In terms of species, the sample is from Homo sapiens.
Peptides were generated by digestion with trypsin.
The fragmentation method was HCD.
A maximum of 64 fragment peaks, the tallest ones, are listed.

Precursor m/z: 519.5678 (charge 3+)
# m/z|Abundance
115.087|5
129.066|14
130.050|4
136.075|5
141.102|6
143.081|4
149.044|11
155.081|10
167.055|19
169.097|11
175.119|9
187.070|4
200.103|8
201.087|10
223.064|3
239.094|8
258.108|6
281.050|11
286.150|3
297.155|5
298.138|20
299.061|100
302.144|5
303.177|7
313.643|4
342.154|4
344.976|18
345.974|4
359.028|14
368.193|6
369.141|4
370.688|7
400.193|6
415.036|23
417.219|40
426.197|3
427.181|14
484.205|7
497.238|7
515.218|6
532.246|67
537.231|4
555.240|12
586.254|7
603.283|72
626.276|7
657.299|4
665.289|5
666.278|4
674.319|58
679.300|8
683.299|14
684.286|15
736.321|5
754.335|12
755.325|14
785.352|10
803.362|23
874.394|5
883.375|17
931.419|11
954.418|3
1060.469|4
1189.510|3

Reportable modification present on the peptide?
No, none.

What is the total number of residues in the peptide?
Peptide length = 16 residues.

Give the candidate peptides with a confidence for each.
{"AGAPAEEGAEAADNQR": "almost certain"}

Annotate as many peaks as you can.
AA-CO internal 115.087
b2+ 129.066
AP-CO internal 141.102
AA internal 143.081
AP internal 169.097
y1+ 175.119
EG internal 187.070
b3+ 200.103
AE internal 201.087
EGA internal 258.108
y2-NH3+ 286.150
b4+ 297.155
PAE internal 298.138
y5++ 302.144
y2+ 303.177
b5+ 368.193
y3-NH3+ 400.193
y3+ 417.219
PAEE internal 427.181
PAEEG internal 484.205
b6+ 497.238
y4-NH3+ 515.218
y4+ 532.246
PAEEGA internal 555.240
y5-NH3+ 586.254
y5+ 603.283
b7+ 626.276
y6-NH3+ 657.299
b8-H2O+ 665.289
y6+ 674.319
y13++ 679.300
b8+ 683.299
b9-H2O+ 736.321
b9+ 754.335
y7-H2O+ 785.352
y7+ 803.362
y8+ 874.394
b10+ 883.375
y9+ 931.419
b11+ 954.418
y10+ 1060.469
y11+ 1189.510

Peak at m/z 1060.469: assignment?
The ion observed at m/z 1060.469 is y10+. It represents the last 10 residues (EGAEAADNQR), charge 1+.

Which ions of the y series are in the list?
y1, y2, y3, y4, y5, y6, y7, y8, y9, y10, y11 and y13.

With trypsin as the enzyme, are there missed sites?
Zero.